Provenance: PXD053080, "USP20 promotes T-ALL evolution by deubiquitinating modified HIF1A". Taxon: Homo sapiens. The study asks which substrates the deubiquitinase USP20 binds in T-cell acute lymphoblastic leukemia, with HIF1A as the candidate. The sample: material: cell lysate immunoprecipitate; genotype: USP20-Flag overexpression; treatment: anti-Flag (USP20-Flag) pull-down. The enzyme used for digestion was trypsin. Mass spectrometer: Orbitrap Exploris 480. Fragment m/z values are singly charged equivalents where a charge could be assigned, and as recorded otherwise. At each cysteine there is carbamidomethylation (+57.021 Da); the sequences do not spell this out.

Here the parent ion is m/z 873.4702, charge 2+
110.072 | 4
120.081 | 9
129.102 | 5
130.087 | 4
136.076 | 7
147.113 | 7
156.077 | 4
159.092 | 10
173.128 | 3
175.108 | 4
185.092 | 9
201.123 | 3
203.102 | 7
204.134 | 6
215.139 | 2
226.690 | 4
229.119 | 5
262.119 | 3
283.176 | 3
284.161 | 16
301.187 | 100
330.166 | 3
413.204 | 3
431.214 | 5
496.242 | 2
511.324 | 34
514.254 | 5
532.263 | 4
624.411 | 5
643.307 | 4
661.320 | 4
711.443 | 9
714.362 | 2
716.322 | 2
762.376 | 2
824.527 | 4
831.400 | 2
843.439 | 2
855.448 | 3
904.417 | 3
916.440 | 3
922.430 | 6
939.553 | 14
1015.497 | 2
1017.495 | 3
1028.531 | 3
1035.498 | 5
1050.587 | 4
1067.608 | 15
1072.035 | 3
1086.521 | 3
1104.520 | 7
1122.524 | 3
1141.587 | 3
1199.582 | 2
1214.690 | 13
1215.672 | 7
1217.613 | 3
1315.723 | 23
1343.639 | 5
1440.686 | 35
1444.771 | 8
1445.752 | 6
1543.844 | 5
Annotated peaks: 147.113 = y_1 +K, 204.134 = y_2 +G, 301.187 = y_3 +P, 511.324 = y_5 +PI, 624.411 = y_6 +L, 711.443 = y_7 +S, 824.527 = y_8 +L, 939.553 = y_9 +D, 1067.608 = y_10 +Q, 1214.690 = y_11 +F, 1315.723 = y_12 +T, 1444.771 = y_13 +E, 1543.844 = y_14 +V, 203.102 = b_2 +TT, 431.214 = b_4 +VE, 532.263 = b_5 +T, 922.430 = b_8 +FQD, 1035.498 = b_9 +L, 1122.524 = b_10 +S, 1445.752 = b_13 +LPI, 129.102 = y_1-H2O, 130.087 = y_1-NH3, 283.176 = y_3-H2O, 1050.587 = y_10-NH3, 714.362 = y_13-NH3++, 185.092 = b_2-H2O, 284.161 = b_3-H2O, 413.204 = b_4-H2O, 514.254 = b_5-H2O, 661.320 = b_6-H2O, 904.417 = b_8-H2O, 1017.495 = b_9-H2O, 1104.520 = b_10-H2O, 1217.613 = b_11-H2O, 175.108 = a_2, 173.128 = int TV-CO, 201.123 = int TV, 229.119 = int VE, 330.166 = int TVE, 120.081 = imm. F
Matches: {"TTVETFQDLSLPIPGK": "almost certain"}
Modifications: none
Share of listed intensity explained: 76%
Bonds covered: 13 of 15
Source protein: Ubiquitin carboxyl-terminal hydrolase 20 (USP20, Q9Y2K6)
Protein's organism: Homo sapiens
Neutral mass: 1744.926 Da
Residues whose order the peaks leave open: P12-I13